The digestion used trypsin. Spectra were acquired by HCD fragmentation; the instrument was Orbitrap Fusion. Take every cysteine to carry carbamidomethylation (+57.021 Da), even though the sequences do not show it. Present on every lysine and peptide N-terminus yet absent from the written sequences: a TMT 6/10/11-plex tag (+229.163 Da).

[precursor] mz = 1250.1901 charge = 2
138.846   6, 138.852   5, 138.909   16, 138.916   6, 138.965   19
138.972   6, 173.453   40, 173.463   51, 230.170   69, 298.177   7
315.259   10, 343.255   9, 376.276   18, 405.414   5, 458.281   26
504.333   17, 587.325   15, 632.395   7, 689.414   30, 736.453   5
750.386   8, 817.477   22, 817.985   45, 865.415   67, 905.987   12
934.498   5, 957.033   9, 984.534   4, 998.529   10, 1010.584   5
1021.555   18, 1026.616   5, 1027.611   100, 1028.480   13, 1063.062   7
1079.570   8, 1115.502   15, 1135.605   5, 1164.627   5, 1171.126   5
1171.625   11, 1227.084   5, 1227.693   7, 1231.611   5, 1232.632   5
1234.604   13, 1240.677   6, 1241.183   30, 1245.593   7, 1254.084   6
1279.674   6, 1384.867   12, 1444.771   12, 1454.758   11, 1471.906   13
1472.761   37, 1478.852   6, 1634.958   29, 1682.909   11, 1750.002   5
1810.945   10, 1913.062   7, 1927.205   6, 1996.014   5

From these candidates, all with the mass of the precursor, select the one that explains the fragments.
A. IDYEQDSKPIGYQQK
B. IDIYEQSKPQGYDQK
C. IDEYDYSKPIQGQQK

Chosen: C (IDEYDYSKPIQGQQK). For the b and y ions, the match counts are 11 for A, 7 for B and 28 for C.

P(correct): 99%
Annotated peaks:
376.276,y1
504.333,y2
632.395,y3
689.414,y4
817.477,y5
1027.611,y7
1384.867,y8
1471.906,y9
736.453,y9²⁺
1634.958,y10
817.985,y10²⁺
1750.002,y11
1913.062,y12
957.033,y12²⁺
1021.555,y13²⁺
343.255,b1
458.281,b2
587.325,b3
750.386,b4
865.415,b5
1028.480,b6
1115.502,b7
1472.761,b8
1682.909,b10
1810.945,b11
905.987,b11²⁺
934.498,b12²⁺
998.529,b13²⁺
1010.584,y7-NH3
1454.758,b8-H2O
315.259,a1
1444.771,a8
1241.183,parent-H2O²⁺
230.170,tag ion